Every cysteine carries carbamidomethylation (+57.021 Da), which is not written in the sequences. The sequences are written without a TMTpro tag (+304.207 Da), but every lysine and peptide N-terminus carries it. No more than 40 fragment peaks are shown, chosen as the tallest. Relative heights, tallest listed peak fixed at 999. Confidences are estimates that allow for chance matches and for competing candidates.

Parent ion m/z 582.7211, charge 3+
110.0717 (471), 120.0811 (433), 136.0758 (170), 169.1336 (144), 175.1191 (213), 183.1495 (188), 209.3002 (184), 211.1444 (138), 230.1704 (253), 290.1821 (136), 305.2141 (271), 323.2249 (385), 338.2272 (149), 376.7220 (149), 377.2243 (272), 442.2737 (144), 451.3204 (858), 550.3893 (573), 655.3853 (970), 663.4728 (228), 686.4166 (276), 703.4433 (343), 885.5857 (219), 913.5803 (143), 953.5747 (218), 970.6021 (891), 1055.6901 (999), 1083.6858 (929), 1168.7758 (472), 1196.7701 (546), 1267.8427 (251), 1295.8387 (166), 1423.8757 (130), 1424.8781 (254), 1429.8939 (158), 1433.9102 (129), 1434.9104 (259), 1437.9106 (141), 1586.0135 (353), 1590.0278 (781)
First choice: RLEPLGIIVK
P(correct): 99%
Matched intensity: 53% | Bond coverage: 6 of 9 | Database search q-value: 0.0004 | Protein: Activating signal cointegrator 1 complex subunit 3 (ASCC3, Q8N3C0) | Position in protein: 553-562 | Species: Homo sapiens | Neutral mass: 1745.141 Da | Residues whose order the peaks leave open: R1-E3, P4-L5
What each peak is: 1055.6901 (a7), 1083.6858 (b7), 970.6021 (b6), 451.3204 (y1), 550.3893 (y2), 1196.7701 (b8), 1168.7758 (a8), 703.4433 (b3), 686.4166 (b3-NH3), 305.2141 (intact tag), 1267.8427 (y9-H2O), 663.4728 (y3), 885.5857 (a5), 953.5747 (b6-NH3), 1295.8387 (b9), 913.5803 (b5)

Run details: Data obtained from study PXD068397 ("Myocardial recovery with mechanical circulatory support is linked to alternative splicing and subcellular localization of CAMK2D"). This sample is of Homo sapiens origin. The study seeks molecular signatures of myocardial recovery (reverse remodeling) after left ventricular assist device support in heart failure. Paired pre- and post-LVAD myocardial samples from responders and non-responders, plus non-failing control hearts, were profiled by RNA-seq and TMT proteomics and phosphoproteomics, with follow-up in rodent cardiomyocytes and engineered heart tissues. The digest was prepared with trypsin. Note that the instrument was Q Exactive HF-X. The software merged each recognised isotope cluster into one peak at charge 1.